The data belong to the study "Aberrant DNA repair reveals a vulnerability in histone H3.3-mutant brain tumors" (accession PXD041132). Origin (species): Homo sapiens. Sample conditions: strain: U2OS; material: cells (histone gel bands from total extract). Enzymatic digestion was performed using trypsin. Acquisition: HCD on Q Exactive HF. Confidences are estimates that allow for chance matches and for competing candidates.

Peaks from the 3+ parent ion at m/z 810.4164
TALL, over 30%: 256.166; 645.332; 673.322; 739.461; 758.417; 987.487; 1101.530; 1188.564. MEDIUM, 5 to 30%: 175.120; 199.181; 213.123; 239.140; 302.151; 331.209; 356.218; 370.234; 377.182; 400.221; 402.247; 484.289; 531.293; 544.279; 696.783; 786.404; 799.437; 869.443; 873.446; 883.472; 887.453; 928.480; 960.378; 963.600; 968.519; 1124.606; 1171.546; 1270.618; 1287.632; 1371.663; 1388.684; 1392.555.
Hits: {"AK(+56.03)PDFK(+56.03)ELTVSNNDINEAGVR": "90%"}
Modified residues: propionylation on K2 and propionylation on K6; Formula: C105H169N29O37; Backbone bonds with an ion: 15 of 20; Organism: Homo sapiens; Residues whose order the peaks leave open: A1-K2, P3-K6, G19-V20
Annotation:
175.120,y(1)
239.140,b(2)-NH3
256.166,b(2)
331.209,y(3)
400.221,b(6)++
402.247,y(4)
531.293,y(5)
544.279,int. K(+56.03)PDF
645.332,y(6)
673.322,int. PDFK(+56.03)E
758.417,y(7)
786.404,int. PDFK(+56.03)EL
799.437,b(6)
873.446,y(8)
928.480,b(7)
987.487,y(9)
1101.530,y(10)
1124.606,b(9)-H2O
1171.546,y(11)-NH3
1188.564,y(11)
1287.632,y(12)
1371.663,y(13)-NH3
1388.684,y(13)